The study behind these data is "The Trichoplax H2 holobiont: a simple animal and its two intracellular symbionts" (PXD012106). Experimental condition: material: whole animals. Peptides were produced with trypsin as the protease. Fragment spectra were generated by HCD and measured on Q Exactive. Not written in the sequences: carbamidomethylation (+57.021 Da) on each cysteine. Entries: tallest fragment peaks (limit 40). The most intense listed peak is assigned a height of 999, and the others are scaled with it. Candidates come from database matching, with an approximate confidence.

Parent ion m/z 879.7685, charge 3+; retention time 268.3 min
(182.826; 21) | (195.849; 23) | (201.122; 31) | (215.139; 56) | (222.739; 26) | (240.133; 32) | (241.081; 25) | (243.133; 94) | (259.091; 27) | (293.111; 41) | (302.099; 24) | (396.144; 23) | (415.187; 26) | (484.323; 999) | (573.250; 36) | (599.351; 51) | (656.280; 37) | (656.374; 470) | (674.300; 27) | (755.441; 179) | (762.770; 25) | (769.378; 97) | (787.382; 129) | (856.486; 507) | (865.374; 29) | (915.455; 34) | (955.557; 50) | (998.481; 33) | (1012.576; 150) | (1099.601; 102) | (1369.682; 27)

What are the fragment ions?
484.323 y4 | 599.351 y5 +D | 656.374 y6 +G | 755.441 y7 +V | 856.486 y8 +T | 955.557 y9 +V | 1012.576 y10 +G | 1099.601 y11 +S | 243.133 b2 +LE | 415.187 b4 +GD | 573.250 b6 +SA | 674.300 b7 +T | 787.382 b8 +I | 656.280 b7-H2O | 769.378 b8-H2O | 998.481 b10-H2O | 215.139 a2 | 201.122 internal VT | 241.081 internal EE-H2O | 259.091 internal EE | 293.111 internal YE | 302.099 internal EGD

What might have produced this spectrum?
  LEGDSATIQTYEETSGVTVGDPVLR (confidence 99%)

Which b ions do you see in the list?
b2, b4, b6, b7 and b8.

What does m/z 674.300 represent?
For m/z 674.300, the assignment is b7: the first 7 residues (LEGDSAT), charge 1+.

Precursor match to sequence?
Error in ppm: +0.7 (calculated m/z 879.7678).

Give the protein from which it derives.
H(+)-transporting two-sector ATPase (TRIADDRAFT_50246, B3RW75, Trichoplax adhaerens), residues 41 to 65.